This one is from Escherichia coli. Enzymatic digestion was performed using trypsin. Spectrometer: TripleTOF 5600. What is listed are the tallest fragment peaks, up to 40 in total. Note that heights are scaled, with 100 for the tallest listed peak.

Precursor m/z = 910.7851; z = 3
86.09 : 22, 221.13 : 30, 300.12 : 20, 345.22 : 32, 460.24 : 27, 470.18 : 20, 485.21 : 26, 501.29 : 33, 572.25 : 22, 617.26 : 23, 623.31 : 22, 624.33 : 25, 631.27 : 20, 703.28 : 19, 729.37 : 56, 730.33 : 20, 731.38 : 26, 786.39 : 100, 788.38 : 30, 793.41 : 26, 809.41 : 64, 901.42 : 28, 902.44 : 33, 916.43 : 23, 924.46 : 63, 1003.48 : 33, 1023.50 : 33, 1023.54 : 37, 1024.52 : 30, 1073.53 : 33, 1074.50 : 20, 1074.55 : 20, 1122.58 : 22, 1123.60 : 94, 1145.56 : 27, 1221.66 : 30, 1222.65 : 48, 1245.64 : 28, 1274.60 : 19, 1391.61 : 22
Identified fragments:
345.22 → y3
460.24 → y4
623.31 → y5
809.41 → y7
1023.50 → y9
1122.58 → y10
1221.66 → y11
617.26 → b6-NH3
730.33 → b7-NH3
1391.61 → b13-H2O
221.13 → a2
Top hit: TFDNGVIC[Carbamidomethyl]ASEQSVVVVDSVYDAVR isolated at M+1 90%
Modified residues: carbamidomethylation on C8
Chemical formula: C117H185N31O42S
Theoretical neutral mass: 2728.3014 Da
Share of listed intensity explained: 25%
Bond coverage: 7 of 24
Neutral mass: 2729.333 Da (M+1 peak)
Order taken from the database: T1-V14, V17-D18, S19-V20, A23-R25